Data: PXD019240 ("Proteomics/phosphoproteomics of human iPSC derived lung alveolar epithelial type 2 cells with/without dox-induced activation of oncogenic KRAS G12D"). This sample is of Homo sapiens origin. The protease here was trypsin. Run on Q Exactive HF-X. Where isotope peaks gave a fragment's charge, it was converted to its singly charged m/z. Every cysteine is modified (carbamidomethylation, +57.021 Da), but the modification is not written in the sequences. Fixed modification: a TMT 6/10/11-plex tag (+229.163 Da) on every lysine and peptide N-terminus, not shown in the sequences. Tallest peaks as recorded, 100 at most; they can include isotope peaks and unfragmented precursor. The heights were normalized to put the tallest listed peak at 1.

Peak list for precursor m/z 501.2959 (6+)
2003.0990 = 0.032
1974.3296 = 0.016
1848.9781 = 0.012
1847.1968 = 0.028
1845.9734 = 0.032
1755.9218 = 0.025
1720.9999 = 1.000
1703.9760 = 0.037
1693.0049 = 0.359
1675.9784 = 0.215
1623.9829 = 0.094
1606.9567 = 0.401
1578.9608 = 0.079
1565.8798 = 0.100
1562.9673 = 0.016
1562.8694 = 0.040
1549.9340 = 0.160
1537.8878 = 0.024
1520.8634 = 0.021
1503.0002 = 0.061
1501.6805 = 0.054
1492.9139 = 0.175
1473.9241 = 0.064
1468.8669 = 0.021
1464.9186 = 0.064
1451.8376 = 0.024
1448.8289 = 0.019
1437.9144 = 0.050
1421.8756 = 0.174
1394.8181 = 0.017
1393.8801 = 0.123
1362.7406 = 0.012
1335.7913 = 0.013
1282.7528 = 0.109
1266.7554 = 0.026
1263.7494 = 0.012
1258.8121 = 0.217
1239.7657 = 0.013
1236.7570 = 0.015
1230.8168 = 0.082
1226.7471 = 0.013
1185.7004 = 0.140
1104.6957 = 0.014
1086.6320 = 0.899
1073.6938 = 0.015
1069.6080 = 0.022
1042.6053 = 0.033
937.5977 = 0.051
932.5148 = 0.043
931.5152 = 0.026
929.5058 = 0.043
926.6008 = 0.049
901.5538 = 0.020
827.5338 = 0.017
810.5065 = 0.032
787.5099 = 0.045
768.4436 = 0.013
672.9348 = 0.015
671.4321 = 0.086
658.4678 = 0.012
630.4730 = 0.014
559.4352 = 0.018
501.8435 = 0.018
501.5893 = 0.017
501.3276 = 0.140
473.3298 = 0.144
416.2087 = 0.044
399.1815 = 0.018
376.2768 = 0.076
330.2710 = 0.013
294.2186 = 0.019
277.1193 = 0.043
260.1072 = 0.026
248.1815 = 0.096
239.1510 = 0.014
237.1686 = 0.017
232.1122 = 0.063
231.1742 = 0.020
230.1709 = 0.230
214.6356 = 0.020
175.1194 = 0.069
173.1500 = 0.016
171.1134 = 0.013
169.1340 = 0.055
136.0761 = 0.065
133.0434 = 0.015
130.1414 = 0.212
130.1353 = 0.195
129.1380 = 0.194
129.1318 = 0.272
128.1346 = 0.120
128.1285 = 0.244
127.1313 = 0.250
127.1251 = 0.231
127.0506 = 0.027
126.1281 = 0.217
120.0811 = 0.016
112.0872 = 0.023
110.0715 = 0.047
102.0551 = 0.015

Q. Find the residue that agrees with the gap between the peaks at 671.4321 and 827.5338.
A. Difference 156.1017, in line with arginine (R) (residue mass 156.1011).

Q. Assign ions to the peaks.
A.
mz,ion
376.28,y1 +K
473.33,y2 +P
237.17,y2^2
671.43,y4 +PT
827.53,y5 +R
926.60,y6 +V
1086.63,y7 +C
1185.70,y8 +V
1282.75,y9 +P
294.22,b1^2 +K
658.47,b2 +A
787.51,b3 +E
901.55,b4 +N
1258.81,b5 +K
1421.88,b6 +Y
1492.91,b7 +A
1549.93,b8 +G
1606.96,b9 +G
1721.00,b10 +N
810.51,y5-17
1069.61,y7-17
1042.61,y15-18^2
1703.98,b10-17
559.44,a1
630.47,a2
1230.82,a5
1393.88,a6
1464.92,a7
1578.96,a9
1693.00,a10
232.11,internal-VC-28
260.11,internal-VC
416.21,internal-CVR
102.06,imm. E
112.09,imm. R-17
133.04,imm. C(cam)
136.08,imm. Y
230.17,cleaved tag
126.13,reporter
127.13,reporter
127.13,reporter
128.13,reporter
128.13,reporter
129.13,reporter
129.14,reporter
130.14,reporter
130.14,reporter
231.17,cleaved tag+i

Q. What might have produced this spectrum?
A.
  KAENKYAGGNPVCVRPTPK	99%

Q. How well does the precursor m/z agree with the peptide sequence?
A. The calculated value is m/z 501.2957, and the resulting error is +0.4 ppm.

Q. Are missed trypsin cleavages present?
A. The chain stayed uncut after K1 and K5, which makes 2.

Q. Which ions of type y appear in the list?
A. y1, y2, y4, y5, y6, y7, y8 and y9.